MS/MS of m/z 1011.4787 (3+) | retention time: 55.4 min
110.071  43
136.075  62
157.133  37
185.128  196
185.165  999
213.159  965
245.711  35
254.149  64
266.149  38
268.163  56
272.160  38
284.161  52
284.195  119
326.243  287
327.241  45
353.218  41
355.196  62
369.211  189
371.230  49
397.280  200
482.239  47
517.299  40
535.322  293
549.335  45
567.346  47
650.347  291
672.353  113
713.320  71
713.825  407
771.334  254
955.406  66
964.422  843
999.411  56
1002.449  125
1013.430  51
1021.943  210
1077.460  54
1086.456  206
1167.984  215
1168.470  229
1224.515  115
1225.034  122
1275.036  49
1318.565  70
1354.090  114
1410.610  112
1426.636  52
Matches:
1) LVIASTLYEDGTLDDGEYNPTDDR[+10.0083]PSR[+10.0083] | 99%
Mods: a heavy SILAC label on R24 and a heavy SILAC label on R27 | Elemental formula: C116[13C]12H198N26[15N]8O50 | Monoisotopic mass: 3031.4161 Da | Mass error: -0.6 ppm | Matched intensity: 82% | Bonds covered: 16 of 26 | Neutral mass: 3031.414 Da | Order taken from the database: L1-V2, S5-T6, G11-D14, G16-N19, P20-D22
Ion assignments: {"y1": 185.128, "y2": 272.160, "y3": 369.211, "y4": 535.322, "y4²⁺": 268.163, "y5": 650.347, "y8²⁺": 482.239, "y12": 1426.636, "y12²⁺": 713.825, "y13²⁺": 771.334, "y17²⁺": 964.422, "y18²⁺": 1021.943, "y19²⁺": 1086.456, "y20²⁺": 1167.984, "y21²⁺": 1224.515, "y23²⁺": 1318.565, "y24²⁺": 1354.090, "b2": 213.159, "b3": 326.243, "b4": 397.280, "y2-H2O": 254.149, "y18-NH3²⁺": 1013.430, "y19-H2O²⁺": 1077.460, "b6-H2O": 567.346, "a2": 185.165, "internal-VIA": 284.195, "internal-VIAS": 371.230, "immonium Y": 136.075}

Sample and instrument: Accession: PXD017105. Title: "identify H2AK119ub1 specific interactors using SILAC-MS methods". The sample originates from Homo sapiens. Experimental condition: strain: HEK293T; material: nuclear extract pull-down; extract: mononucleosome pull-down, in-gel digest; bait: H2AK119ub1 mononucleosome and unmodified H2A mononucleosome mixed. The protease used was trypsin. Acquisition details: instrument Q Exactive, fragmentation HCD.